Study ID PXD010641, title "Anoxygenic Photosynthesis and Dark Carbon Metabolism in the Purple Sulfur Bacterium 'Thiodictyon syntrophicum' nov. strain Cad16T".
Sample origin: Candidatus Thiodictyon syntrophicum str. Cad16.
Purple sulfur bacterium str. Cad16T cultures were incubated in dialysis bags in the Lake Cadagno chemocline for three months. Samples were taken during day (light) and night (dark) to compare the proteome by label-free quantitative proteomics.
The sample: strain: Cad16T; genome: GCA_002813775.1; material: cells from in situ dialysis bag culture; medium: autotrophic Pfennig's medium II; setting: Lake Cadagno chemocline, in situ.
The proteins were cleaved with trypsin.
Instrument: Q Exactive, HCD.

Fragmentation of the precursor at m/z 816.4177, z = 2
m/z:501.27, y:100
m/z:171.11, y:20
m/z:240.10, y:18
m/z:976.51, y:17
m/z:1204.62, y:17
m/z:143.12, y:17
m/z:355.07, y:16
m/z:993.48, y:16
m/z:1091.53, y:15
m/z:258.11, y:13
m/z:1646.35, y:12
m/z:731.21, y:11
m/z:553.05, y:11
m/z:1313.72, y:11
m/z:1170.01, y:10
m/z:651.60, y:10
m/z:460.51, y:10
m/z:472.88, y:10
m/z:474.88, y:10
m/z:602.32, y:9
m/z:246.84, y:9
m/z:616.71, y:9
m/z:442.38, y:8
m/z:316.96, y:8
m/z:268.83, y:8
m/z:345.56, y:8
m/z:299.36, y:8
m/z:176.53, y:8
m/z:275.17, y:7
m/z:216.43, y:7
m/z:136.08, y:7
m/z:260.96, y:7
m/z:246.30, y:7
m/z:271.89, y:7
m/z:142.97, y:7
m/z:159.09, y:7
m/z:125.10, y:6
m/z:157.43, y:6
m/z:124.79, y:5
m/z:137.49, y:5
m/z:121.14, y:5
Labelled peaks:
275.17 y2
501.27 y4
602.32 y5
976.51 y8
1091.53 y9
1204.62 y10
171.11 b2
143.12 a2
240.10 int EQ-H2O
258.11 int EQ
Potential peptides:
#1 GIEQLDFNLTPEQK, 99%
Formula: C72H114N18O25; Theoretical neutral mass: 1630.8203 Da; Share of listed intensity explained: 47%; Backbone bonds with an ion: 7 of 13; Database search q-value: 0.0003; Protein match: PNPLA domain-containing protein (THSYN_05490, A0A2K8U4E5); Protein's organism: Candidatus Thiodictyon; Residues whose order the peaks leave open: G1-I2, E3-Q4, F7-L9, P11-E12, Q13-K14